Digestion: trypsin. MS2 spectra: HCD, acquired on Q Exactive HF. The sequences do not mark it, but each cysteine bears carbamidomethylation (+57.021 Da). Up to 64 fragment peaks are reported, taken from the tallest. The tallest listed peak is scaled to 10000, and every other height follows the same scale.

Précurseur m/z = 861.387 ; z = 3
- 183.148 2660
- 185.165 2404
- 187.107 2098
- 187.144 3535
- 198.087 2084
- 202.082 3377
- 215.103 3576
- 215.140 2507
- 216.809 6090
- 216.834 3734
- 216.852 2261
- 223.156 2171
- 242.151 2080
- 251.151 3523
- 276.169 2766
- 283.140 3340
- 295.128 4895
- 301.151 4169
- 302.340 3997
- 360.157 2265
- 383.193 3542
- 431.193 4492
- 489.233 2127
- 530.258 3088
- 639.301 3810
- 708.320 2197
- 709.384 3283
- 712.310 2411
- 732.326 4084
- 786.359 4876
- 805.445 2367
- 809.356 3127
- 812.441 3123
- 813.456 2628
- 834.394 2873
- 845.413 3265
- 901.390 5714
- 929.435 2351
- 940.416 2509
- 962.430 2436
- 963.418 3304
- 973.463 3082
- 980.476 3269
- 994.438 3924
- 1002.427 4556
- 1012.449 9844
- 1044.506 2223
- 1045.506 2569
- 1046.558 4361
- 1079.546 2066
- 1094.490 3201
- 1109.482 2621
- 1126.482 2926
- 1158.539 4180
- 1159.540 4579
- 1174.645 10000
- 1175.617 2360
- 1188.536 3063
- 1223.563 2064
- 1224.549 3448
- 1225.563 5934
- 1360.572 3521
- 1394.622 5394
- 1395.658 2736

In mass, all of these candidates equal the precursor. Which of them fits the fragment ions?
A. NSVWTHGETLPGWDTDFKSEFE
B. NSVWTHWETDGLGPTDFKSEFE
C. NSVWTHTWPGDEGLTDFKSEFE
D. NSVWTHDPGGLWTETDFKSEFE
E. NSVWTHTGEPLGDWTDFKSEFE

NSVWTHTGEPLGDWTDFKSEFE, labeled E. Matched b and y ions stand at 9 for A, 7 for B, 8 for C, 8 for D and 12 for E.

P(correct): 0.99
Ion assignments: 295.128 (y2), 639.301 (y5), 786.359 (y6), 901.390 (y7), 1002.427 (y8), 1188.536 (y9), 1360.572 (y11), 202.082 (b2), 301.151 (b3), 1012.449 (b9), 1109.482 (b10), 1394.622 (b13), 1225.563 (y21-H2O²⁺), 283.140 (b3-H2O), 708.320 (b6-NH3), 809.356 (b7-NH3), 994.438 (b9-H2O), 963.418 (b17-H2O²⁺), 383.193 (PLGD internal)